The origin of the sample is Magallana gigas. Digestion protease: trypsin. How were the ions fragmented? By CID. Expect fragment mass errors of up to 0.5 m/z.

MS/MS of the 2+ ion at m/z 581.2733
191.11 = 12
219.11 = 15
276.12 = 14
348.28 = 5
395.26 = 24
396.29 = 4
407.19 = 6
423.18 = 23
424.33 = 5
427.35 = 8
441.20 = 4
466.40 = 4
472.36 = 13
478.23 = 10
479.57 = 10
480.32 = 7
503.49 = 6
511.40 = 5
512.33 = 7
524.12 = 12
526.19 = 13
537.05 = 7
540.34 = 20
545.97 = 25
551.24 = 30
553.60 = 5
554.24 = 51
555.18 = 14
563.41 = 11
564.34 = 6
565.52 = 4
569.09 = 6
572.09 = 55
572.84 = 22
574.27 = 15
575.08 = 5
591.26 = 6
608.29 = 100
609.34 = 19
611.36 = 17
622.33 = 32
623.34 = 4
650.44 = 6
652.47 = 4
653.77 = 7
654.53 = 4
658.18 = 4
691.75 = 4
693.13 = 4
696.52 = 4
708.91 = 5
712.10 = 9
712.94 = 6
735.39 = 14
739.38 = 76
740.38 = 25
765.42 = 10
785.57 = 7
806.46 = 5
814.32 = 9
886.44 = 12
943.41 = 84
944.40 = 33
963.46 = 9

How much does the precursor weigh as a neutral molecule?
1160.532 Da = 2 × (m/z − 1.00728).

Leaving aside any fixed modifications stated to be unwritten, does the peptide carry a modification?
No modification to report.

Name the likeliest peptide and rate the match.
AFGFMPYSNK - 0.99

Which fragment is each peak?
{"a2": 191.11, "b2": 219.11, "b3": 276.12, "y3": 348.28, "a4": 395.26, "b4": 423.18, "b4+i": 424.33, "y8²⁺": 472.36, "y9²⁺": 545.97, "b5": 554.24, "b5+i": 555.18, "precursor-H2O²⁺": 572.09, "y5-NH3": 591.26, "y5": 608.29, "y5+i": 609.34, "y6": 739.38, "y6+i": 740.38, "b7": 814.32, "y7": 886.44, "y8": 943.41, "y8+i": 944.40}